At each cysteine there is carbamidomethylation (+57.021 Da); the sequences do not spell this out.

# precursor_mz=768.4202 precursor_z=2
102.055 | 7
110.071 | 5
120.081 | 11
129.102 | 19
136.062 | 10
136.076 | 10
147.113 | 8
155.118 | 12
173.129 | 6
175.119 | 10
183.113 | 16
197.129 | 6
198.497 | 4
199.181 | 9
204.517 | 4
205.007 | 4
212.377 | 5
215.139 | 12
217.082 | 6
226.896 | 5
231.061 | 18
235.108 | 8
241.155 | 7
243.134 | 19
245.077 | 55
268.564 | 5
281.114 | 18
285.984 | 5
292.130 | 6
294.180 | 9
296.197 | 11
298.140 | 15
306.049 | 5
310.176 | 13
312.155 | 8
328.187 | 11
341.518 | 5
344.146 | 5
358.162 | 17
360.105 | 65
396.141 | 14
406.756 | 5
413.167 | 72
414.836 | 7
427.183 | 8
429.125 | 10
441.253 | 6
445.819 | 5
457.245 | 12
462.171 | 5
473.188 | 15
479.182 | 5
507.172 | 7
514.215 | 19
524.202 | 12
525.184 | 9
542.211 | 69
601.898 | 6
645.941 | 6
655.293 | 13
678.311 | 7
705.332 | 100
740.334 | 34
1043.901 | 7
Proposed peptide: unidentified

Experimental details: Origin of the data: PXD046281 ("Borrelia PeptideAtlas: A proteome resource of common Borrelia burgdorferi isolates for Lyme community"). The sample is from Borreliella burgdorferi. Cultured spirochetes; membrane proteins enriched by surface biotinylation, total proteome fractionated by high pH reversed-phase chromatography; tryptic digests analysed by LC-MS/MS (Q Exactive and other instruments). Sample conditions: run type: fraction series; strain: B31-5A4; extract: total proteome, high pH reversed-phase fractionation; fraction: fraction 2.